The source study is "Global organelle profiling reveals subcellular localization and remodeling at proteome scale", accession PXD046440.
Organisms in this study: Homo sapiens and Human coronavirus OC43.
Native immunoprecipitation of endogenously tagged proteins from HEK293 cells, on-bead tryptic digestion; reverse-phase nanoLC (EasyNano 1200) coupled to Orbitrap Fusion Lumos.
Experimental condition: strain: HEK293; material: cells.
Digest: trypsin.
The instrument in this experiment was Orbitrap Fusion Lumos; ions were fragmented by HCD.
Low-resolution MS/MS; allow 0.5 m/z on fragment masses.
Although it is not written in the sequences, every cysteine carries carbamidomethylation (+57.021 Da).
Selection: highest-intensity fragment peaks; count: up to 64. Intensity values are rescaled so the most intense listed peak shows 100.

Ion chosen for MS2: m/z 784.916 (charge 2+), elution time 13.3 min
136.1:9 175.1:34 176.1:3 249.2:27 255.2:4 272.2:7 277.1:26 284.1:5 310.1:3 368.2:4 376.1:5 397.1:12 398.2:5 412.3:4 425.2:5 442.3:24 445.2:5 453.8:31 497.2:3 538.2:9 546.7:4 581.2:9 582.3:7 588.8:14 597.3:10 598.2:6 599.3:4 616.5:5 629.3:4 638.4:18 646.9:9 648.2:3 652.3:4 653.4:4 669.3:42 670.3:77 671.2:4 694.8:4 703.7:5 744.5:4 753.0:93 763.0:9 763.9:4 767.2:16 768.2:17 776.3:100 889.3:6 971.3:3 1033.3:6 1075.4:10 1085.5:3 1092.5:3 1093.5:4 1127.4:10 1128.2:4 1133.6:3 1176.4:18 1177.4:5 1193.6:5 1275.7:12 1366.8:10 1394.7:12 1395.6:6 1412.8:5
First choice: YIVTGENGHRPAVR
Reliability: confident, 99%
Bonds covered: 8 of 13 | Residues whose order the peaks leave open: Y1-I2, G5-E6, G8-H9, P11-V13
Annotation: [(175.1, "y1"), (249.2, "a2"), (277.1, "b2"), (376.1, "b3"), (397.1, "y7++"), (425.2, "y4-NH3"), (442.3, "y4"), (453.8, "y8++"), (538.2, "y10-H2O++ or y10-NH3++"), (546.7, "y10++"), (588.8, "y11-H2O++ or y11-NH3++"), (597.3, "y11++"), (646.9, "y12++"), (776.3, "precursor-H2O++"), (971.3, "b9"), (1075.4, "y10-NH3"), (1092.5, "y10"), (1127.4, "b10"), (1193.6, "y11"), (1275.7, "y12-NH3"), (1394.7, "b13"), (1395.6, "b13 isotope")]